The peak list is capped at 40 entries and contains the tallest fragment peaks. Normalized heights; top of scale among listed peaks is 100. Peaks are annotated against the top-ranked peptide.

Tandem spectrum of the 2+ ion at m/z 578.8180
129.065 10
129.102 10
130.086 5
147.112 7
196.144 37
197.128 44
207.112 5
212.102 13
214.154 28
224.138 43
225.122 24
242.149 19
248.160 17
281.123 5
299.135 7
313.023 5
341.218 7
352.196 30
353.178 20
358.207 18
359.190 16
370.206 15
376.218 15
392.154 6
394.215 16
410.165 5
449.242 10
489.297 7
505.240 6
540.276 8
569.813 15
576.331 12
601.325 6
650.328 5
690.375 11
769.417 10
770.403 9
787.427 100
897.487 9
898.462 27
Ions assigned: 147.112: y1 +K, 248.160: y2 +T, 376.218: y3 +Q, 489.297: y4 +I, 576.331: y5 +S, 690.375: y6 +N, 787.427: y7 +P, 394.215: y7^2, 242.149: b2 +QL, 370.206: b3 +Q, 129.102: y1-H2O, 130.086: y1-NH3, 358.207: y3-H2O, 359.190: y3-NH3, 769.417: y7-H2O, 770.403: y7-NH3, 898.462: y8-NH3, 224.138: b2-H2O, 225.122: b2-NH3, 352.196: b3-H2O, 353.178: b3-NH3, 650.328: b6-H2O, 214.154: a2, 569.813: precursor-H2O^2, 212.102: internal-PN, 281.123: internal-PNS-H2O, 299.135: internal-PNS, 540.276: internal-PNSIQ
Best hit: QLQPNSIQTK, probability 99%
Mods: none
Elemental formula: C49H85N15O17
Precursor error: -2.9 ppm
Share of listed intensity explained: 77%
Backbone bonds with an ion: 8 of 9
Protein's organism: Homo sapiens
Neutral mass: 1155.621 Da
Order not shown by the fragments: Q1-L2

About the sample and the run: Species of origin: Homo sapiens. MS/MS fragmentation: HCD.